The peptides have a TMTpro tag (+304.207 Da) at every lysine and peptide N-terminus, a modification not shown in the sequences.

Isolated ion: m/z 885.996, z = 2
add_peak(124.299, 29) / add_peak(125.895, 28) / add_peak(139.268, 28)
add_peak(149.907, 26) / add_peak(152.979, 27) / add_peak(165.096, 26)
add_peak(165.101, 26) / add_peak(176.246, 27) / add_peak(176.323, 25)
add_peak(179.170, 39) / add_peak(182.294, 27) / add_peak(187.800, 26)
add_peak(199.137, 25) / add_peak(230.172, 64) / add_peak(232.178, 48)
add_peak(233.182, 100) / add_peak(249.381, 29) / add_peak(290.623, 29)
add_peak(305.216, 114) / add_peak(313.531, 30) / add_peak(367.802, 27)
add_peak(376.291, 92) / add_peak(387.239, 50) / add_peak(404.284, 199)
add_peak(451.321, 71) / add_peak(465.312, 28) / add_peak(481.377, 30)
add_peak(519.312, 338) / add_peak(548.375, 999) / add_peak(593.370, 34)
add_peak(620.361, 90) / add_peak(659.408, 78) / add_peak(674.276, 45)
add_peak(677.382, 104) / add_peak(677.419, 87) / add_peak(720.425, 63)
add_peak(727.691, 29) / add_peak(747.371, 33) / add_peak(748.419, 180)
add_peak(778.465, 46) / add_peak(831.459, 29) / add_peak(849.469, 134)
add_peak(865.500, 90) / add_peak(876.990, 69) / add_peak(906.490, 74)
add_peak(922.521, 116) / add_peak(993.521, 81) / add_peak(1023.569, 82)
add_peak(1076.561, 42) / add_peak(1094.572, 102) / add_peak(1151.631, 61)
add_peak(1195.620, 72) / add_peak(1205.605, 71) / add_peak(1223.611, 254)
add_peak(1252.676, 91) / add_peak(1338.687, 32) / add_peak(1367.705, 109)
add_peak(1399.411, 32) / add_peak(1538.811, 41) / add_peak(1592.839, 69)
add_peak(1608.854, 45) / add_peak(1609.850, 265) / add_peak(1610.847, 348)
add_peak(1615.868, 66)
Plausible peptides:
#1 VDTGATGSTEPK (firm, 99%)
Molecular formula: C63[13C]14H129N15[15N]4O27; Theoretical neutral mass: 1769.9656 Da; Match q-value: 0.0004; Source protein: G protein-regulated inducer of neurite outgrowth 1 (Gprin1, Q3UNH4); Organism: Mus musculus; Neutral mass: 1769.977 Da; Order taken from the database: none
Identified fragments: y1 = 451.321, y2 = 548.375, y3 = 677.419, y4 = 778.465, y5 = 865.500, y6 = 922.521, y7 = 1023.569, y9 = 1151.631, y10 = 1252.676, y11 = 1367.705, b1 = 404.284, b2 = 519.312, b3 = 620.361, b4 = 677.382, b5 = 748.419, b6 = 849.469, b7 = 906.490, b8 = 993.521, b9 = 1094.572, b10 = 1223.611, y3-H2O = 659.408, b6-H2O = 831.459, b9-H2O = 1076.561, b10-H2O = 1205.605, a1 = 376.291, a5 = 720.425, a10 = 1195.620, parent-H2O^2 = 876.990, whole tag = 305.216

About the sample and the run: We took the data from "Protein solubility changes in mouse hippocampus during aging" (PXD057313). The analysed material came from Mus musculus. Sample conditions: run type: fraction series; material: hippocampus; fraction: 34. The peptides result from digestion with trypsin. Instrument: Orbitrap Exploris 480; fragmentation: HCD.